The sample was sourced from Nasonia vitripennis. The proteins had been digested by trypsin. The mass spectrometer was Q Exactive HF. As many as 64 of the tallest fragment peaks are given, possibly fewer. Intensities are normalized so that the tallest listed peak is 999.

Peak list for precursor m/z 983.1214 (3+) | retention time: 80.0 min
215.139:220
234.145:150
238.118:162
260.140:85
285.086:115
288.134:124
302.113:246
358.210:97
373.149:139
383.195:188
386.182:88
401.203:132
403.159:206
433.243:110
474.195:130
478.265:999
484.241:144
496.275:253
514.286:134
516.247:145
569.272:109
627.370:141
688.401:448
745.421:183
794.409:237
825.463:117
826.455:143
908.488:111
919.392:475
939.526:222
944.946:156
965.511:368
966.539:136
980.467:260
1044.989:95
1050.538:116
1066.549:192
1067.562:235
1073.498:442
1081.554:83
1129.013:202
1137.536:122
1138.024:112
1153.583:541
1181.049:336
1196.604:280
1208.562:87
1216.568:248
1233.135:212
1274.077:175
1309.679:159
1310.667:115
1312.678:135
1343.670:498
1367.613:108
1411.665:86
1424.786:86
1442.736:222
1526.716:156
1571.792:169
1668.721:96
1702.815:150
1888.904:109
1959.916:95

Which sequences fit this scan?
LTWDASQGEAGEMEVFEQNHPIPFSK (0.99)

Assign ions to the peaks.
215.139: b2 | 234.145: y2 | 260.140: internal TW-CO | 288.134: internal TW | 302.113: internal WD | 358.210: internal IPF | 373.149: internal WDA | 403.159: internal TWD | 474.195: internal TWDA | 478.265: y4 | 516.247: b4 | 569.272: b5-H2O | 688.401: y6 | 825.463: y7 | 944.946: y16^2 | 980.467: y17^2 | 1044.989: y18^2 | 1050.538: y9-NH3 | 1067.562: y9 | 1073.498: y19^2 | 1129.013: y20-NH3^2 | 1137.536: y20^2 | 1181.049: y21^2 | 1196.604: y10 | 1216.568: y22^2 | 1274.077: y23^2 | 1343.670: y11 | 1442.736: y12 | 1571.792: y13 | 1702.815: y14 | 1888.904: y16 | 1959.916: y17

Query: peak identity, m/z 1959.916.
That peak, m/z 1959.916, is y17: the last 17 residues (AGEMEVFEQNHPIPFSK), charge 1+.

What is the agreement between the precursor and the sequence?
Theoretical m/z 983.1238; mass error -2.4 ppm.

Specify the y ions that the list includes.
y2, y4, y6, y7, y9, y10, y11, y12, y13, y14, y16, y17, y18, y19, y20, y21, y22 and y23.

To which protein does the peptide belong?
97 kDa heat shock protein (A0A7M7H8Q3), residues 407 to 432; number of other genes with the same peptide: 1.